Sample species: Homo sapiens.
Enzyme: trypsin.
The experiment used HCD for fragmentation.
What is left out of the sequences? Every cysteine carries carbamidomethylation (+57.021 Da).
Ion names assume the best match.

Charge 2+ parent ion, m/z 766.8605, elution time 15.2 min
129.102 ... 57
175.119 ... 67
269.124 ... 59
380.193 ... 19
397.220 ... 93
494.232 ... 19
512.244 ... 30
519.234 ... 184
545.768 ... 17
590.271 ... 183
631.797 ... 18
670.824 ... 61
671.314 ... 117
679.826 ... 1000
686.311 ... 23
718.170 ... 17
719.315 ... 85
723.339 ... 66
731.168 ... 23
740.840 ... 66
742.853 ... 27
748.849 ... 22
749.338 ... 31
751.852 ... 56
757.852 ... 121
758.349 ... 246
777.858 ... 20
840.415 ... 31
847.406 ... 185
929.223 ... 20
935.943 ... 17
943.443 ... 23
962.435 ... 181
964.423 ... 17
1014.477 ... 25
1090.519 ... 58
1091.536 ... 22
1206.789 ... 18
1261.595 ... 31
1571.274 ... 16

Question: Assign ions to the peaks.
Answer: 175.119 y1, 519.234 y4, 590.271 y5, 719.315 y6, 847.406 y7, 962.435 y8, 1090.519 y9, 545.768 y9++, 1261.595 y11, 679.826 y12++, 723.339 y13++, 686.311 b7, 943.443 b9, 1014.477 b10, 670.824 y12-H2O++, 671.314 y12-NH3++, 757.852 precursor-H2O++, 758.349 precursor-NH3++, 269.124 internal PGN, 397.220 internal PGNK, 512.244 internal PGNKD

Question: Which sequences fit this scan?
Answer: SSPGNKDKEAPCSR [99%]

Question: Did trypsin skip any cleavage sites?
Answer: 2 skipped, after K6 and K8.

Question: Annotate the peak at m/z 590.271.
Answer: At m/z 590.271 the ion is y5, which denotes the last 5 residues (APCSR), charge 1+.

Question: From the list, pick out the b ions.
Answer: b7, b9 and b10.

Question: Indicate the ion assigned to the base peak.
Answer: What appears at m/z 679.826 is y12++, namely the last 12 residues (PGNKDKEAPCSR), charge 2+.